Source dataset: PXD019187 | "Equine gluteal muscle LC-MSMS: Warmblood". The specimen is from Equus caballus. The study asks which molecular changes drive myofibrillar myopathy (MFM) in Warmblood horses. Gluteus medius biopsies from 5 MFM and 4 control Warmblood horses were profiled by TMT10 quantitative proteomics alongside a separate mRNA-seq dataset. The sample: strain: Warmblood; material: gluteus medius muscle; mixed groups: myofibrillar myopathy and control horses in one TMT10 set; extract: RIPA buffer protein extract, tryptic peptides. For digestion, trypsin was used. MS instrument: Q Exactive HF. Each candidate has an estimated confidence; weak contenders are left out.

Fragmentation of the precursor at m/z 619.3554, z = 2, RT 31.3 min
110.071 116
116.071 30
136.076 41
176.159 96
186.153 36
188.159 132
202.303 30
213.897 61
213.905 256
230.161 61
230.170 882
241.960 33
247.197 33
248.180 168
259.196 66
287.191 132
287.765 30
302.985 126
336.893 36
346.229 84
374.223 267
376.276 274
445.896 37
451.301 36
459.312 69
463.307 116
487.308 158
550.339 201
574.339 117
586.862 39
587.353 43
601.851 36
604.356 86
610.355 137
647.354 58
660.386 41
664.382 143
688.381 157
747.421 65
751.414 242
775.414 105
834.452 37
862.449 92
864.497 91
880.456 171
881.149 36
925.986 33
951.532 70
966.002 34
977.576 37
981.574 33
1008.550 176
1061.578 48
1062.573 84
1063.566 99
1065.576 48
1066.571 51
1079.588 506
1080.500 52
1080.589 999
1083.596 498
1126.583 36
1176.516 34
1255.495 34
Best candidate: (tmt)-GSLSNSSK(tmt) (0.99)
Mass error: -9.5 ppm; Stretches of unproven order: none
Peak identities: 230.170 (tag ion); 259.196 (a1); 287.191 (b1); 346.229 (a2); 374.223 (b2); 376.276 (y1); 459.312 (a3); 463.307 (y2); 487.308 (b3); 550.339 (y3); 574.339 (b4); 610.355 (precursor-H2O++); 647.354 (y4-NH3); 660.386 (a5); 664.382 (y4); 688.381 (b5); 747.421 (a6); 751.414 (y5); 775.414 (b6); 834.452 (a7); 862.449 (b7); 864.497 (y6); 951.532 (y7)